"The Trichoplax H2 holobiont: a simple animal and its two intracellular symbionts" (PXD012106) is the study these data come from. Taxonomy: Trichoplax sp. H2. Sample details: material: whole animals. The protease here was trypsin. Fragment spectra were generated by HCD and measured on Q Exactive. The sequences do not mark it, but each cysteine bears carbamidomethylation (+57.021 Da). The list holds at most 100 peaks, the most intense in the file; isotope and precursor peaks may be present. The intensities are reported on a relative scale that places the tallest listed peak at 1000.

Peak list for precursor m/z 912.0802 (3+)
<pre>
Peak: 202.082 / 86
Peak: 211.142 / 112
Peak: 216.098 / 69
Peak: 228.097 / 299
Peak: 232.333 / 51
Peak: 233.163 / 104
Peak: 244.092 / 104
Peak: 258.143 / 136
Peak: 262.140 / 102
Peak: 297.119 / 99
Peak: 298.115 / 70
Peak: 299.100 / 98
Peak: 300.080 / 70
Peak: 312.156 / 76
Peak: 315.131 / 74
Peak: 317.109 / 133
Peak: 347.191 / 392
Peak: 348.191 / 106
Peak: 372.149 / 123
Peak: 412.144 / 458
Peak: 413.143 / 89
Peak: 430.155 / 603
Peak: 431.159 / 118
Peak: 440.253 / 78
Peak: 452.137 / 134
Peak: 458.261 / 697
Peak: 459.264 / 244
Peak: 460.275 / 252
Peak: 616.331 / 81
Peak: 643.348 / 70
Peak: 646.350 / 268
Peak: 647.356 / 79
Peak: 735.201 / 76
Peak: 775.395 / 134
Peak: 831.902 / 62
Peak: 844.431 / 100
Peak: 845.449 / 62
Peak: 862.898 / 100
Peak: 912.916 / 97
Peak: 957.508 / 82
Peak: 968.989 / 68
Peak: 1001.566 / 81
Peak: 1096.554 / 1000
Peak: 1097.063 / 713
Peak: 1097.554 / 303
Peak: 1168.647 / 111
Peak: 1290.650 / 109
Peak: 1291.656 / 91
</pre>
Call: NEQMMEEYEFLSSDLLEWIAEK
Probability correct: 90%
PTMs: none; Molecular formula: C121H180N26O42S2; Explained intensity: 22%; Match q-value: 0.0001; Source protein: Alpha-actinin (TRIADDRAFT_37811, B3S0V2)
Peaks accounted for:
347.191,y3
646.350,y5
460.275,y4
258.143,y2-H2O
775.395,y6
372.149,b3
1290.650,y11
348.191,FLS internal
244.092,b2
1291.656,y11 13C
1001.566,y8
647.356,y5 13C
216.098,a2